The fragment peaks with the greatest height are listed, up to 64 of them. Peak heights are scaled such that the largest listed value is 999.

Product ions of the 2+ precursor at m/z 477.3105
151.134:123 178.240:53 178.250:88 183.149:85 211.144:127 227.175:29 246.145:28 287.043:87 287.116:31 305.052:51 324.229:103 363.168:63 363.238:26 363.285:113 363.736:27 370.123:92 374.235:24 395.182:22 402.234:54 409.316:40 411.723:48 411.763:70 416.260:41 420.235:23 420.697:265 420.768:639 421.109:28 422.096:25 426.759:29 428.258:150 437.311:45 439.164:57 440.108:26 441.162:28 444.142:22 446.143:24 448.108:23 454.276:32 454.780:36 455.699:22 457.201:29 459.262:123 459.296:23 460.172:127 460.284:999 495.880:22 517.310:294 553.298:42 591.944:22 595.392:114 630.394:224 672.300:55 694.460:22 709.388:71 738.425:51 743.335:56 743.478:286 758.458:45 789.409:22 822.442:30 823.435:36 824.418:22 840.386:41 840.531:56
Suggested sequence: LPLLTQRL - about even, 50%; else LPLLTRAGL - about even, 40%
Matched peaks, assuming the first:
151.134 123 ?
178.240 53 ?
178.250 88 ?
183.149 85 a2+
211.144 127 b2+
227.175 29 ?
246.145 28 ?
287.043 87 ?
287.116 31 ?
305.052 51 ?
324.229 103 b3+
363.168 63 ?
363.238 26 y6-H2O++
363.285 113 ?
363.736 27 ?
370.123 92 ?
374.235 24 ?
395.182 22 ?
402.234 54 ?
409.316 40 a4+
411.723 48 ?
411.763 70 b7++
416.260 41 y3+
420.235 23 ?
420.697 265 ?
420.768 639 y7++
421.109 28 ?
422.096 25 ?
426.759 29 ?
428.258 150 ?
437.311 45 b4+
439.164 57 ?
440.108 26 ?
441.162 28 ?
444.142 22 ?
446.143 24 ?
448.108 23 ?
454.276 32 ?
454.780 36 ?
455.699 22 ?
457.201 29 ?
459.262 123 ?
459.296 23 ?
460.172 127 ?
460.284 999 ?
495.880 22 ?
517.310 294 y4+
553.298 42 ?
591.944 22 ?
595.392 114 ?
630.394 224 y5+
672.300 55 ?
694.460 22 ?
709.388 71 ?
738.425 51 ?
743.335 56 ?
743.478 286 y6+
758.458 45 ?
789.409 22 ?
822.442 30 ?
823.435 36 ?
824.418 22 ?
840.386 41 ?
840.531 56 y7+

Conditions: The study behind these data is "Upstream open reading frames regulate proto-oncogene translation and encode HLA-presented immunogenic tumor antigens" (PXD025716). Taxonomy: Homo sapiens. Experimental condition: material: CD34-enriched hematopoietic progenitor cells from mobilized blood; clinical group: benign (no hematological malignancy); extract: HLA class I peptides (W6/32 immunoaffinity); method: nano-LC-MS/MS, Orbitrap Fusion Lumos, CID, positive. The peptides went into the measurement without being digested by a protease. Tandem mass spectra were obtained by CID.